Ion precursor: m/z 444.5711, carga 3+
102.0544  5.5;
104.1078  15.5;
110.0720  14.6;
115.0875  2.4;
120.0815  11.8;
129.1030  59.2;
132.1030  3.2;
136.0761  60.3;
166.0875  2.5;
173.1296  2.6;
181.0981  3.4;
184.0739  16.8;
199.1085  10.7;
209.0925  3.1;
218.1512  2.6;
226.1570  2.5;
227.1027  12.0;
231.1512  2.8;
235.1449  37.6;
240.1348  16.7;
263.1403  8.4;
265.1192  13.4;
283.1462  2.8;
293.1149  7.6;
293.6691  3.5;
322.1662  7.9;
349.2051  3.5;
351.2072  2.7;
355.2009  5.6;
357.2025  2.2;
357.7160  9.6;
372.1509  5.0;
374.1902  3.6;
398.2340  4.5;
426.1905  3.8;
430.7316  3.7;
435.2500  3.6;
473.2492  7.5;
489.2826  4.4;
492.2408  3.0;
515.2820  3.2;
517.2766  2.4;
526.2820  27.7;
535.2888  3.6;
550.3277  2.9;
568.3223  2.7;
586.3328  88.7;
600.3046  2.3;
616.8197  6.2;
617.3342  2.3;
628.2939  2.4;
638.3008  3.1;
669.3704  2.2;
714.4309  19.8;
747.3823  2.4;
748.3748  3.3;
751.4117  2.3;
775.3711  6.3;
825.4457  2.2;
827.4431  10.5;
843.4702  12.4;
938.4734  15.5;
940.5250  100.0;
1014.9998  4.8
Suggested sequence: VYEPEKPSRNL
Confidence: 99%
Mods: none; Elemental formula: C59H94N16O19; Theoretical neutral mass: 1330.6881 Da; Share of listed intensity explained: 63%; Backbone bonds with an ion: 8 of 10; Source protein: Fanconi anemia group M protein (FANCM, Q8IYD8); Residues: 646-656; Organism: Homo sapiens; Residues whose order the peaks leave open: S8-N10
Labelled peaks:
| m/z | ion |
|---|---|
| 132.1030 | y1 +L |
| 489.2826 | y4 +SRN |
| 586.3328 | y5 +P |
| 293.6691 | y5++ |
| 714.4309 | y6 +K |
| 357.7160 | y6++ |
| 843.4702 | y7 +E |
| 940.5250 | y8 +P |
| 535.2888 | y9++ +E |
| 616.8197 | y10++ +Y |
| 263.1403 | b2 +VY |
| 568.3223 | y5-H2O |
| 349.2051 | y6-NH3++ |
| 526.2820 | y9-H2O++ |
| 235.1449 | a2 |
| 199.1085 | int EP-CO |
| 209.0925 | int EP-H2O |
| 226.1570 | int KP |
| 227.1027 | int EP |
| 265.1192 | int YE-CO |
| 293.1149 | int YE |
| 355.2009 | int PEK |
| 102.0544 | imm E |
| 136.0761 | imm Y |

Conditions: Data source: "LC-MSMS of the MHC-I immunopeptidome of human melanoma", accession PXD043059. The sample analysed here came from Homo sapiens. Sample details: extract: MHC class I immunoprecipitated peptides. Protease digestion: not performed. Recorded on orbitrap.